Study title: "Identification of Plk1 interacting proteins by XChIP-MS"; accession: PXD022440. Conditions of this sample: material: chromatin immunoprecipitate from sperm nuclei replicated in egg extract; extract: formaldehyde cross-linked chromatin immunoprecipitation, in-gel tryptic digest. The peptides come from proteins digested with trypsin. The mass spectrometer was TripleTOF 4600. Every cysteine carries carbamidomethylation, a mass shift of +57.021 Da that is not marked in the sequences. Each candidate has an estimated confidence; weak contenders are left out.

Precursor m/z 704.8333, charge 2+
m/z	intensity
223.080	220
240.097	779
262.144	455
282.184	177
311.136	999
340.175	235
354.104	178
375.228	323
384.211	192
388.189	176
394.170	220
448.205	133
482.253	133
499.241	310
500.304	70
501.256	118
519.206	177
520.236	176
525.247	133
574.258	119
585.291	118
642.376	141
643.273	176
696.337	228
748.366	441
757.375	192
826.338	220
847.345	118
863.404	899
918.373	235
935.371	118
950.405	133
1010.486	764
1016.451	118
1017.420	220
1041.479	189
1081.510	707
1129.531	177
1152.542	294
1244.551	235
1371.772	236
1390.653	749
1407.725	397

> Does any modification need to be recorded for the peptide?
Negative.

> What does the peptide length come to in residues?
It has 12 residues.

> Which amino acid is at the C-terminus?
Lysine (K).

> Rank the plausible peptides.
QQAAFDNCVLDK
Match probability: 99%

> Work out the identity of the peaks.
240.097 = b2-17; 262.144 = y2; 311.136 = b3-17; 375.228 = y3; 643.273 = b6-18; 696.337 = parent-17^2; 748.366 = y6; 863.404 = y7; 935.371 = b8; 1010.486 = y8; 1016.451 = b9-18; 1017.420 = b9-17; 1081.510 = y9; 1129.531 = b10-18; 1152.542 = y10; 1244.551 = b11-18

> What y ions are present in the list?
y2, y3, y6, y7, y8, y9 and y10.

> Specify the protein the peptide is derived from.
NADH dehydrogenase [ubiquinone] 1 alpha subcomplex subunit 8 (ndufa8.L, Q3B8C6), residues 103 to 114 (not unique: other genes encoding it, 2).

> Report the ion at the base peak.
m/z 311.136 represents b3-17, namely the first 3 residues (QQA), charge 1+ after loss of ammonia.

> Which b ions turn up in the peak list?
b8.